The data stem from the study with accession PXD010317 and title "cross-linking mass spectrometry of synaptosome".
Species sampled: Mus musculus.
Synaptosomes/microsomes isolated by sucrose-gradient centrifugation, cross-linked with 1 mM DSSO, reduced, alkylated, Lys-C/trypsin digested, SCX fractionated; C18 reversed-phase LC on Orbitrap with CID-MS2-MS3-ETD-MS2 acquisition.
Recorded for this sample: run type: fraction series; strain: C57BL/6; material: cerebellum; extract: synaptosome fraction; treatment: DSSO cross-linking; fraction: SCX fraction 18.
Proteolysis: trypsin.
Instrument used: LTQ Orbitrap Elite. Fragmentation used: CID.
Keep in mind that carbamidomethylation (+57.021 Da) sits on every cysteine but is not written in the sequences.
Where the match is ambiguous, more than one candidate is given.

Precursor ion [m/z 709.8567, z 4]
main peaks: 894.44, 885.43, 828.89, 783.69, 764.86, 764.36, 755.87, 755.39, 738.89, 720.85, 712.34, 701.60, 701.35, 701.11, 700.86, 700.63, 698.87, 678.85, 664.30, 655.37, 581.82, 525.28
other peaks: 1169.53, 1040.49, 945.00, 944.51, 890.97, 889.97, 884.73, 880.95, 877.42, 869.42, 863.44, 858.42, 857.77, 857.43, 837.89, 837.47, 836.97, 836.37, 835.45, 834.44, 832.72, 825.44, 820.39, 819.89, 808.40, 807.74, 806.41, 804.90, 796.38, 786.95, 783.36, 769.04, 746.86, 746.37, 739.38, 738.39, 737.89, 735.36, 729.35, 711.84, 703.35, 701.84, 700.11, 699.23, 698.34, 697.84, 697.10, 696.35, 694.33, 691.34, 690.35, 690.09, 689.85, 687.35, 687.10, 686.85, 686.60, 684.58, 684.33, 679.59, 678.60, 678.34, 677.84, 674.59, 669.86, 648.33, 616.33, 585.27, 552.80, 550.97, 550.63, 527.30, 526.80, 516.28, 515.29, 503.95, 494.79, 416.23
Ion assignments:
698.87 y(13)^2
525.28 y(10)^2
581.82 y(11)^2
764.86 b(13)^2 M+1
764.36 b(13)^2
894.44 b(15)^2
720.85 b(12)^2
828.89 b(14)-18^2
664.30 b(11)^2
885.43 b(15)-18^2
837.89 b(14)^2
711.84 b(12)-18^2
585.27 b(9)^2
825.44 y(16)-18^2
416.23 y(4)
834.44 y(16)^2
877.42 b(7)
863.44 y(23)^3
696.35 b(6)-18
889.97 y(17)-18^2
1169.53 b(9)
1040.49 b(8)
503.95 y(14)^3
515.29 y(5)
807.74 b(21)^3
First choice: TFLSHQYYEGTLSFLPAQHTVGSPR
Chance of being right: 0.99
PTMs: none; Chemical formula: C130H190N34O38; Error: -0.1 ppm; Protein match: Ceramide kinase (Cerk, Q8K4Q7); Residues: 318-342; Species: Mus musculus; Stretches of unproven order: T1-F2, L3-Y7, G10-T11, P16-T20, G22-R25